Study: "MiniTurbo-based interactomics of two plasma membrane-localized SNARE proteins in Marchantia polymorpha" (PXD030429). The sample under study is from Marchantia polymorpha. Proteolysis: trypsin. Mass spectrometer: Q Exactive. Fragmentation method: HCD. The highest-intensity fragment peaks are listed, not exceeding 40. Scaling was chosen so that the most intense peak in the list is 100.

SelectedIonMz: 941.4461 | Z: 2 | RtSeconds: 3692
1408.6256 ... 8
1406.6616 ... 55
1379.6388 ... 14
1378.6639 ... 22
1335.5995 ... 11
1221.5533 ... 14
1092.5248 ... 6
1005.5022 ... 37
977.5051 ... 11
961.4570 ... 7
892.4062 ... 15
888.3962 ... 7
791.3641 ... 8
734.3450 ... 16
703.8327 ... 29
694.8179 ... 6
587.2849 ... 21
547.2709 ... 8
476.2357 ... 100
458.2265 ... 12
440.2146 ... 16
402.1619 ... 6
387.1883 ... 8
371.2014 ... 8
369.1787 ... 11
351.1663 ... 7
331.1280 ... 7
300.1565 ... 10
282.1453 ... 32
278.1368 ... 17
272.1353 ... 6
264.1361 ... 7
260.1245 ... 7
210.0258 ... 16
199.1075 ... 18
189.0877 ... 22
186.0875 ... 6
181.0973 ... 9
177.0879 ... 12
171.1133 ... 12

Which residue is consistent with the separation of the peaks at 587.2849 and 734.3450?
A difference of 147.0601 is observed; it matches phenylalanine (F), residue mass 147.0684.

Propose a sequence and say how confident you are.
RDVSEFGTISENAPTTSA - 0.99

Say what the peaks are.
{"171.1133": "int. PT-CO", "177.0879": "y2+", "181.0973": "int. PT-H2O", "186.0875": "int. NA", "189.0877": "int. TS", "199.1075": "int. PT", "260.1245": "y3-H2O+", "272.1353": "b2+", "278.1368": "y3+", "282.1453": "int. PTT-H2O", "300.1565": "int. PTT", "371.2014": "b3+", "387.1883": "int. PTTS", "402.1619": "int. SENA", "458.2265": "y5-H2O+", "476.2357": "y5+", "547.2709": "y6+", "587.2849": "b5+", "694.8179": "b13-H2O++", "703.8327": "b13++", "734.3450": "b6+", "791.3641": "b7+", "888.3962": "b17-NH3++", "892.4062": "b8+", "977.5051": "a9+", "1005.5022": "b9+", "1092.5248": "b10+", "1221.5533": "b11+", "1335.5995": "b12+", "1378.6639": "a13+", "1406.6616": "b13+"}